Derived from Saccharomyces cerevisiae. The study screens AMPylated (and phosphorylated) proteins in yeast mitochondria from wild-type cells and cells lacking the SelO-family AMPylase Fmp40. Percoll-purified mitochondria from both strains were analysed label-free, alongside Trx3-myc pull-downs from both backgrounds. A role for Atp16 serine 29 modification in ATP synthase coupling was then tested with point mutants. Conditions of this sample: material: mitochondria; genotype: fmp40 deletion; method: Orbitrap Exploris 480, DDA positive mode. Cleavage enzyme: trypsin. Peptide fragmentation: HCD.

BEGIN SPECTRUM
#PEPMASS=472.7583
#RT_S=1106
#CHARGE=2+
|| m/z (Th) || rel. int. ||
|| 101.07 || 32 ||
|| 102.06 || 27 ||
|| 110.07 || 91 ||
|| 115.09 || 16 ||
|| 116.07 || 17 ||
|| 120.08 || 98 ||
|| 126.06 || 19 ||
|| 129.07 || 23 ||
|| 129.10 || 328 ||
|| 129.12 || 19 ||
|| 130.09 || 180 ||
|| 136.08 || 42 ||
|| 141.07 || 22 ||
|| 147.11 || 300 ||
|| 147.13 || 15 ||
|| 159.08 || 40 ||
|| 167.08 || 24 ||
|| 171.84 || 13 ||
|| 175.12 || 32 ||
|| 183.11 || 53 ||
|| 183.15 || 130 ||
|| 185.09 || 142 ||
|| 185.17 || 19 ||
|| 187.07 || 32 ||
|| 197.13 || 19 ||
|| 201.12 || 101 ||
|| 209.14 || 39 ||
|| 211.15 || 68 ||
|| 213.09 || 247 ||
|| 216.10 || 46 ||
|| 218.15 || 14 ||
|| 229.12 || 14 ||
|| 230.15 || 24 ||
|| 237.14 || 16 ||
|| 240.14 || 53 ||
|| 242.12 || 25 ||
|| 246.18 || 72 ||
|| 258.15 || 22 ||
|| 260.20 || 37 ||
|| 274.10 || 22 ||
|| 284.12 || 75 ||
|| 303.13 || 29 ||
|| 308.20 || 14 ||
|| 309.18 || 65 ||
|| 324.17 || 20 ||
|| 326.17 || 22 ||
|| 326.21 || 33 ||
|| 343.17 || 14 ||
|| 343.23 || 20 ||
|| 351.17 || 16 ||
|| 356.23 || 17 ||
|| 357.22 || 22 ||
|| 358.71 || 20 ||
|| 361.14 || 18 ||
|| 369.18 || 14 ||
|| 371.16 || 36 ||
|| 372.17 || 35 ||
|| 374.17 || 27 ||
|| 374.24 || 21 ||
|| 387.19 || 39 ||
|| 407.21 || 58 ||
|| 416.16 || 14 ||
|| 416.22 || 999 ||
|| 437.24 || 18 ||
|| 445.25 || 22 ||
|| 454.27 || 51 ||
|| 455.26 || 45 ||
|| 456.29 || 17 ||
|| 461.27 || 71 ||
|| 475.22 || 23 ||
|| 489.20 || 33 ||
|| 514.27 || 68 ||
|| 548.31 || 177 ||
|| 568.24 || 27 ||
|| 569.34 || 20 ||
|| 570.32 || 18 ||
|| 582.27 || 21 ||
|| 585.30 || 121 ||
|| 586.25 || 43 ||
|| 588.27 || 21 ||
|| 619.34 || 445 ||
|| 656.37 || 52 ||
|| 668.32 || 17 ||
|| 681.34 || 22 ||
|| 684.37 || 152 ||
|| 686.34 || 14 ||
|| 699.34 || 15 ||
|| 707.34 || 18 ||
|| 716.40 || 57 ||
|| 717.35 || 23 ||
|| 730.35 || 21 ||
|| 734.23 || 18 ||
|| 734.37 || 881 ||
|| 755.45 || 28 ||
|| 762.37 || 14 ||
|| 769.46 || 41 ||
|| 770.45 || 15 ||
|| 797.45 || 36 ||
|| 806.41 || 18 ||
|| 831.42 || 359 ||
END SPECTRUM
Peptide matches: {"LPDASSQVK": "confident"}
PTMs: none | Theoretical neutral mass: 943.4975 Da | Mass error: +4.9 ppm | Backbone bonds with an ion: 8 of 8 | From protein: Non-selective voltage-gated ion channel 1 (POR1, P04840) | Observed mass: 943.502 Da | Termini: one end was not made by the enzyme | Order taken from the database: none
Assignments: 147.11 y1, 246.18 y2, 374.24 y3, 461.27 y4, 548.31 y5, 619.34 y6, 734.37 y7, 831.42 y8, 416.22 y8²⁺, 211.15 b2, 326.17 b3, 699.34 b7, 129.10 y1-H2O, 130.09 y1-NH3, 356.23 y3-H2O, 357.22 y3-NH3, 407.21 y8-H2O²⁺, 183.15 a2, 141.07 int AS-H2O, 159.08 int AS, 185.09 int PD-CO, 187.07 int DA, 213.09 int PD, 216.10 int SQ, 274.10 int DAS, 284.12 int PDA, 303.13 int SSQ, 361.14 int DASS, 371.16 int PDAS, 374.17 int ASSQ, 586.25 int PDASSQ, 101.07 Imm-Q